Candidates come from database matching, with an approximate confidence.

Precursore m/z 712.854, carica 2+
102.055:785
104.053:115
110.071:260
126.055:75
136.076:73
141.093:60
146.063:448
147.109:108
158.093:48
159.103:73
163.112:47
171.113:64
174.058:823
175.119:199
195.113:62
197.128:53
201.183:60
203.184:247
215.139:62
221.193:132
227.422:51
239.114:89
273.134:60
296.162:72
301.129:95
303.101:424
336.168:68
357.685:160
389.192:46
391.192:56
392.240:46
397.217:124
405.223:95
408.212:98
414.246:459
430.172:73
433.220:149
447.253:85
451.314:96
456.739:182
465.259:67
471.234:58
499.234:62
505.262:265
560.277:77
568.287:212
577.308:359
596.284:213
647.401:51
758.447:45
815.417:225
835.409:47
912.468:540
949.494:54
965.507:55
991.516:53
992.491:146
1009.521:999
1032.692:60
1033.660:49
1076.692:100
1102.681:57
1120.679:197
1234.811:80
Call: [Acetyl]-MEIPPTHYPAAR
Probability: 0.99
Alternative assignments: none in contention
PTMs: acetylation on the N-terminus | Monoisotopic mass: 1423.6918 Da | Backbone bonds with an ion: 9 of 11 | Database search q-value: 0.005 | From protein: Latexin (LXN, G1DGD9) | Position in protein: 1-12 | Taxon: Capra hircus | Order taken from the database: P9-A11
Labelled peaks: 1009.521 y(9), 174.058 b(1), 102.055 imm(E), 912.468 y(8), 414.246 y(4), 146.063 a(1), 303.101 b(2), 577.308 y(5), 505.262 y(9)++, 110.071 imm(H), 815.417 y(7), 596.284 int(PPTHY), 175.119 y(1), 456.739 y(8)++, 357.685 y(6)++, 433.220 int(PPTH), 992.491 y(9)-NH3, 397.217 y(4)-NH3, 104.053 imm(M), 408.212 y(7)++, 301.129 int(HY), 239.114 int(TH), 560.277 y(5)-NH3, 136.076 imm(Y), 296.162 int(PPT), 336.168 int(PTH), 195.113 int(PP), 273.134 int(HY-CO), 991.516 y(9)-H2O, 158.093 y(1)-NH3

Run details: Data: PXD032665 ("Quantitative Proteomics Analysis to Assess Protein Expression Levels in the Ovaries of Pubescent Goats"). This sample is of Capra hircus origin. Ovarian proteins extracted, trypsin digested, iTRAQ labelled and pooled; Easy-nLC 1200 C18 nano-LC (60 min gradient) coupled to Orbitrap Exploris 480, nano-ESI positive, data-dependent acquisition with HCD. Recorded for this sample: strain: Anhui white goat; material: ovary; itraq mix: prepubertal and pubertal ovaries. Proteolysis was carried out with trypsin.